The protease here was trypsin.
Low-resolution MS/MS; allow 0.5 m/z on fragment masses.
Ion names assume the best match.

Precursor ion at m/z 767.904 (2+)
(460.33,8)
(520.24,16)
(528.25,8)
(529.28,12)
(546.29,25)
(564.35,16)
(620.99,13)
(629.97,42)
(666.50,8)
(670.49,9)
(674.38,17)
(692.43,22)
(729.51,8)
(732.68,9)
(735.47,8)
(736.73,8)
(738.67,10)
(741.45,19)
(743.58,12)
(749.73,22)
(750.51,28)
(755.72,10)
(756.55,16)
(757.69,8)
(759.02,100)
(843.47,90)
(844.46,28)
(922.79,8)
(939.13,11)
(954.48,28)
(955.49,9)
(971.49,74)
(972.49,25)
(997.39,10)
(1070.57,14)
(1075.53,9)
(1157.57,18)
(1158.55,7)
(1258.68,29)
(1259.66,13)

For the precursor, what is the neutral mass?
The neutral mass is 1533.793 Da, from (m/z − 1.00728) × 2.

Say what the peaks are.
y4 at 520.24; y7 +PLL at 843.47; y8 +Q at 971.49; y9 +V at 1070.57; y10 +S at 1157.57; y11 +T at 1258.68; y11(2+) at 629.97; b5 at 564.35; b6 +Q at 692.43; b11 at 1259.66; y8-17 at 954.48; y11-18(2+) at 620.99; b5-18 at 546.29; b6-18 at 674.38; prec-18(2+) at 759.02; y7 isotope at 844.46; y8-17 isotope at 955.49; y8 isotope at 972.49; y10 isotope at 1158.55

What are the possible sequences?
YLTSVQPLLDEEK [almost certain, 99%]

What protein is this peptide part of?
carnitine O-palmitoyltransferase (CGI_10023026, K1R8D5), residues 218 to 230; the same sequence is also encoded elsewhere (other genes: 1).

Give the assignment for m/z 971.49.
m/z 971.49 is y8: the last 8 residues (QPLLDEEK), charge 1+.

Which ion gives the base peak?
The signal at m/z 759.02 corresponds to prec-18(2+), namely the whole peptide after loss of water.

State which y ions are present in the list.
y4, y7, y8, y9, y10 and y11.